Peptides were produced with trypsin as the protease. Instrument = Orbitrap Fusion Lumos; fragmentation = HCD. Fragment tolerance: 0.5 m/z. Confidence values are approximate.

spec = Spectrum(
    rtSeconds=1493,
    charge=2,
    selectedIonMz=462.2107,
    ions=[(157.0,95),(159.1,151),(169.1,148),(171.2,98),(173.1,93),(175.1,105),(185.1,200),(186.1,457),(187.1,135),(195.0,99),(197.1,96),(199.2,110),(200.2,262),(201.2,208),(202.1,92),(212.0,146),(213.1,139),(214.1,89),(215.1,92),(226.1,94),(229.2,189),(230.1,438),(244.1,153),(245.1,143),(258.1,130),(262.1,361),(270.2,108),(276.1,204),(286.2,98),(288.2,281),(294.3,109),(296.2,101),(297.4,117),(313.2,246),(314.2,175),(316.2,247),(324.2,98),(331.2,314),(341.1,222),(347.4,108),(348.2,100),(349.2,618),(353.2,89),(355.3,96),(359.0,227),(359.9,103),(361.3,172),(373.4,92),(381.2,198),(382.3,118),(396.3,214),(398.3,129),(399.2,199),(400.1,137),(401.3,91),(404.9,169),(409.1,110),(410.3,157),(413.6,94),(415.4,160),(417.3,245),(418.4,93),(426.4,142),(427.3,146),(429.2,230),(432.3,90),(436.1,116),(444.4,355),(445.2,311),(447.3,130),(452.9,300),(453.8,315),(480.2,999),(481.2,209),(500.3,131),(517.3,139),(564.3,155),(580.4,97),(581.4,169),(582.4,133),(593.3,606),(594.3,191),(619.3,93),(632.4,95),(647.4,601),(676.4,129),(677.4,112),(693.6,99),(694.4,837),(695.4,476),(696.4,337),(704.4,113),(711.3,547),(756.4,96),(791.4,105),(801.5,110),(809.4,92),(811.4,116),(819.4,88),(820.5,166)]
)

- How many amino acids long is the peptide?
  It contains 8 residues.

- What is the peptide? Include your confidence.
  DNTLMSDK
Confidence in the match: confident

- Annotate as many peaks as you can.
  y(2) = 262.1, y(3) = 349.2, y(4) = 480.2, y(5) = 593.3, y(6) = 694.4, b(2) = 230.1, b(3) = 331.2, b(3)-H2O = 313.2, p-H2O++ = 452.9, y(4) isotope = 481.2, y(5) isotope = 594.3, y(6) isotope = 695.4